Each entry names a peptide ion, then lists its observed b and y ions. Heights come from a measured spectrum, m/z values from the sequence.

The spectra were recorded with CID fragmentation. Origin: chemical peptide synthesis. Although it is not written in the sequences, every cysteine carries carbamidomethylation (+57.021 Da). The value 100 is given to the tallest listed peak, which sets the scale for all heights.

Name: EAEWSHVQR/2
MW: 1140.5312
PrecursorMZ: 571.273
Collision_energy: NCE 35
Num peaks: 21
175.119 9 y1
201.087 4 b2
270.156 5 y4++
303.178 35 y2
313.672 4 y5++
330.130 16 b3
402.246 33 y3
406.712 36 y6++
420.188 1 b7++
471.233 49 y7++
506.752 42 y8++
516.209 8 b4
539.305 65 y4
603.241 6 b5
626.337 100 y5
740.300 10 b6
812.416 61 y6
839.368 20 b7
941.459 15 y7
967.427 15 b8
1012.496 1 y8

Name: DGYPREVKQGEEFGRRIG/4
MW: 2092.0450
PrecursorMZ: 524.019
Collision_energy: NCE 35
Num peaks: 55
173.056 2 b2
173.116 2 y3++
189.123 1 y2
251.166 1 y4++
279.677 1 y5++
295.140 1 b5++
336.119 4 b3
340.846 1 y9+++
345.224 2 y3
353.211 36 y6++
358.517 1 b9+++
377.524 16 b10+++
383.532 4 y10+++
417.733 15 y7++
420.539 4 b11+++
426.230 12 y11+++
433.172 1 b4
459.253 100 y12+++
463.553 2 b12+++
473.243 8 b8++
482.254 9 y8++
501.326 7 y4
502.267 7 y13+++
510.765 52 y9++
512.576 16 b13+++
531.583 1 b14+++
537.272 5 b9++
554.301 6 y14+++
558.347 3 y5
565.783 13 b10++
574.794 78 y10++
583.617 2 b15+++
586.652 96 y15+++
589.273 4 b5
630.304 7 b11++
635.650 11 b16+++
638.841 19 y11++
660.013 14 y17+++
673.345 6 b17+++
688.376 2 y12++
694.826 5 b12++
705.415 3 y6
718.315 30 b6
752.897 2 y13++
768.360 1 b13++
817.384 10 b7
834.458 2 y7
879.474 1 y15++
945.479 5 b8
963.501 1 y8
989.516 1 y17++
1020.522 1 y9
1148.581 1 y10
1259.601 1 b11
1276.676 1 y11

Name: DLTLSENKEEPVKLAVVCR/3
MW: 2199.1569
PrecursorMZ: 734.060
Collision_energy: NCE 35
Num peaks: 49
229.118 3 b2
267.147 1 y4++
330.166 7 b3
335.150 2 y2
359.207 1 y6++
423.255 11 y7++
434.218 9 y3
443.250 2 b4
451.235 1 b8++
472.789 1 y8++
515.756 1 b9++
521.315 24 y9++
530.282 2 b5
533.286 18 y4
580.278 1 b10++
585.837 20 y10++
604.324 48 y5
628.804 2 b11++
650.358 5 y11++
659.325 3 b6
678.338 2 b12++
714.406 9 y12++
717.408 59 y6
742.386 1 b13++
771.427 21 y13++
773.368 1 b7
798.928 10 b14++
834.446 5 b15++
835.948 20 y14++
845.503 19 y7
879.464 100 y15++
883.980 3 b16++
901.463 2 b8
933.515 1 b17++
936.006 45 y16++
944.571 3 y8
986.530 42 y17++
1013.530 4 b18++
1030.505 16 b9
1041.624 13 y9
1159.548 20 b10
1170.666 3 y10
1256.600 1 b11
1299.709 2 y11
1355.669 8 b12
1427.804 1 y12
1483.764 1 b13
1541.847 1 y13
1670.889 1 y14

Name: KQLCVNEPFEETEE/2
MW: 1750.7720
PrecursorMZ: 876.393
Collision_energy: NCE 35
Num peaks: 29
257.161 2 b2
277.103 8 y2
370.245 12 b3
378.151 21 y3
485.245 5 b8++
507.193 14 y4
530.276 20 b4
623.300 6 b10++
629.344 79 b5
636.236 21 y5
687.822 22 b11++
738.345 54 b12++
743.387 49 b6
783.304 6 y6
802.867 100 b13++
872.429 2 b7
880.357 6 y7
969.482 6 b8
1009.400 43 y8
1116.551 56 b9
1123.443 62 y9
1222.511 25 y10
1245.593 75 b10
1374.636 85 b11
1382.542 28 y11
1475.683 44 b12
1495.626 12 y12
1604.726 1 b13
1623.684 1 y13

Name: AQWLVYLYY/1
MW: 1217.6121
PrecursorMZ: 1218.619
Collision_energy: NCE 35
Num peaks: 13
345.145 1 y2
386.182 1 b3
458.229 1 y3
499.266 2 b4
598.335 7 b5
621.292 1 y4
720.360 1 y5
761.398 15 b6
833.444 1 y6
874.482 52 b7
1019.524 7 y7
1037.546 100 b8
1147.582 1 y8

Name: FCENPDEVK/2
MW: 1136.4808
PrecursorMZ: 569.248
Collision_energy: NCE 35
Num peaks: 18
246.181 11 y2
294.155 1 y5++
308.106 31 b2
351.177 1 y6++
375.224 5 y3
415.698 1 y7++
437.149 13 b3
490.251 3 y4
495.713 32 y8++
551.192 22 b4
587.304 46 y5
648.245 1 b5
701.346 46 y6
763.272 8 b6
830.389 100 y7
892.314 12 b7
990.420 8 y8
991.383 10 b8

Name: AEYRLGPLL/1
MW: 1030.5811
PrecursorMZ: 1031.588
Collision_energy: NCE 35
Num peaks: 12
342.239 1 y3
364.150 1 b3
399.260 1 y4
512.344 1 y5
520.251 5 b4
633.336 1 b5
668.445 1 y6
690.357 1 b6
787.410 1 b7
831.509 100 y7
900.494 19 b8
960.551 1 y8

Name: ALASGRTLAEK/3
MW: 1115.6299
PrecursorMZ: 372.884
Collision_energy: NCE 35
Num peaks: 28
147.113 1 y1
174.100 1 y3++
185.128 11 b2
256.166 1 b3
276.155 1 y2
278.664 1 b6++
281.166 1 y5++
329.188 1 b7++
343.198 1 b4
347.193 1 y3
359.216 1 y6++
385.730 1 b8++
387.727 2 y7++
400.219 1 b5
421.248 1 b9++
431.243 8 y8++
460.277 1 y4
466.762 100 y9++
485.769 1 b10++
523.304 2 y10++
556.320 1 b6
561.324 1 y5
657.368 1 b7
717.425 1 y6
770.452 1 b8
774.447 1 y7
841.489 1 b9
861.479 1 y8

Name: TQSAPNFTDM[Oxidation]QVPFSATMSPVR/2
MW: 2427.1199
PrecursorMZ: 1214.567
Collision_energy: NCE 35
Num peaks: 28
371.240 3 y3
458.272 5 y4
589.313 2 y5
690.360 12 y6
746.347 5 b7
761.397 4 y7
847.394 6 b8
848.429 8 y8
915.432 1 y16++
962.421 4 b9
972.453 1 y17++
995.498 4 y9
1020.979 75 y18++
1092.551 100 y10
1100.014 19 y20++
1109.457 21 b10
1164.043 7 y21++
1191.619 20 y11
1237.515 1 b11
1319.678 25 y12
1336.584 25 b12
1466.713 7 y13
1581.740 10 y14
1667.737 2 b15
1682.788 19 y15
1738.774 5 b16
1829.856 5 y16
1970.862 4 b18

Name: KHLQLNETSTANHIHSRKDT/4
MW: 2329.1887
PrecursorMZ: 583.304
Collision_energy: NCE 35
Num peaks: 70
182.097 1 y3++
190.126 1 b3++
202.778 1 y5+++
235.092 1 y2
245.482 2 b6+++
248.465 1 y6+++
254.156 1 b4++
260.148 1 y4++
266.161 3 b2
286.159 1 y7+++
288.496 1 b7+++
303.664 1 y5++
310.698 2 b5++
322.179 1 b8+++
351.189 1 b9+++
363.187 1 y3
367.719 5 b6++
372.193 3 y6++
379.245 8 b3
393.539 1 y10+++
408.551 2 b11+++
427.222 3 y11+++
428.735 3 y7++
432.240 12 b7++
446.565 1 b12+++
456.232 7 y12+++
482.764 21 b8++
489.915 15 y13+++
492.251 6 b13+++
497.265 2 y8++
507.304 5 b4
519.289 4 y4
526.280 8 b9++
529.946 3 b14+++
554.286 11 y9++
576.804 1 b10++
589.805 4 y10++
604.643 3 b16+++
606.321 6 y5
608.638 5 y16+++
612.323 1 b11++
620.388 7 b5
640.329 40 y11++
651.324 11 y17+++
656.677 1 b17+++
669.344 2 b12++
683.845 100 y12++
689.019 11 y18+++
699.375 3 b18+++
734.369 100 y13++
734.431 100 b6
734.705 100 y19+++
737.717 5 b19+++
737.873 5 b13++
743.379 11 y6
794.416 2 b14++
798.890 30 y14++
855.911 11 y15++
856.464 11 y7
863.473 6 b7
906.461 1 b16++
912.453 5 y16++
964.521 2 b8
976.483 1 y17++
993.522 1 y8
1048.559 1 b18++
1051.553 1 b9
1101.554 1 y19++
1178.603 1 y10
1223.638 1 b11

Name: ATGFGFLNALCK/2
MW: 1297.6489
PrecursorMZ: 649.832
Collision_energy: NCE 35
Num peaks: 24
230.114 1 b3
307.143 26 y2
377.182 11 b4
420.228 16 y3
433.234 1 y7++
434.203 6 b5
461.744 3 y8++
491.265 22 y4
535.279 10 y9++
563.789 65 y10++
581.272 12 b6
605.308 60 y5
614.313 17 y11++
694.356 9 b7
718.392 67 y6
808.399 6 b8
865.460 33 y7
879.436 7 b9
922.482 100 y8
992.520 10 b10
1069.550 11 y9
1126.571 22 y10
1152.551 10 b11
1227.619 1 y11

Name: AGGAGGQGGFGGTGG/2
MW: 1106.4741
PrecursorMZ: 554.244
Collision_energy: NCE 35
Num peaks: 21
186.087 4 b3
234.108 8 y3
257.124 16 b4
291.130 14 y4
314.146 9 b5
348.151 52 y5
371.167 11 b6
495.220 32 y6
499.226 77 b7
609.263 100 y8
613.269 17 b9
737.321 11 y9
760.337 92 b10
794.343 22 y10
817.359 33 b11
851.364 46 y11
874.380 24 b12
922.401 7 y12
975.428 72 b13
979.423 1 y13
1032.449 1 b14

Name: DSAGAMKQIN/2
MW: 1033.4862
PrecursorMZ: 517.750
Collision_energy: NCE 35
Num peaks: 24
203.066 2 b2
246.145 9 y2
274.103 2 b3
317.173 1 y5++
331.125 6 b4
331.152 6 b7++
352.692 1 y6++
374.203 4 y3
381.202 1 y7++
395.182 7 b8++
402.162 22 b5
416.721 16 y8++
451.724 15 b9++
460.237 3 y9++
502.298 25 y4
533.202 14 b6
633.339 46 y5
661.297 5 b7
704.376 10 y6
761.397 24 y7
789.356 31 b8
832.435 5 y8
902.440 100 b9
919.467 1 y9